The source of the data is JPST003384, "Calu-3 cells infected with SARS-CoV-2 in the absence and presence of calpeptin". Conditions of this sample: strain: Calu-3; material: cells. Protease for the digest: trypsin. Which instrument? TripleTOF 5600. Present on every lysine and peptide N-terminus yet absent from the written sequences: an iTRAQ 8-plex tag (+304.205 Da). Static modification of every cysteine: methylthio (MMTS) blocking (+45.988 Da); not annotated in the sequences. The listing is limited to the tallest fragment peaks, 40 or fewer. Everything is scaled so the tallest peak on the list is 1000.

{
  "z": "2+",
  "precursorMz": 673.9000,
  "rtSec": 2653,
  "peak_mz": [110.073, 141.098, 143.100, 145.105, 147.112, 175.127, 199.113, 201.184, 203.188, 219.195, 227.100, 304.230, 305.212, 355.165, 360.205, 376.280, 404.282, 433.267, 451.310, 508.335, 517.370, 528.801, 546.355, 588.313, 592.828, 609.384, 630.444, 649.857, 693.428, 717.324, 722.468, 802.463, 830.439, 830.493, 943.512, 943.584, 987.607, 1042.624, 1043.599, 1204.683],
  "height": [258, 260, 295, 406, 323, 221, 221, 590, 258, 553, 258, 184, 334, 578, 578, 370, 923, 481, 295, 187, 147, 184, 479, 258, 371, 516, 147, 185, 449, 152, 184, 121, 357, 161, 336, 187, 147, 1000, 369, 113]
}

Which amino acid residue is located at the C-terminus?
Arginine (R).

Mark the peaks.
[(360.205, "y3"), (588.313, "y5"), (830.439, "y7"), (943.512, "y8"), (404.282, "b1"), (517.370, "b2"), (630.444, "b3"), (987.607, "b6"), (376.280, "a1"), (305.212, "whole tag")]

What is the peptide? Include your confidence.
VILEIDNAR 0.98

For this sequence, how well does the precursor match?
Calculated m/z: 673.9009; error: -1.3 ppm.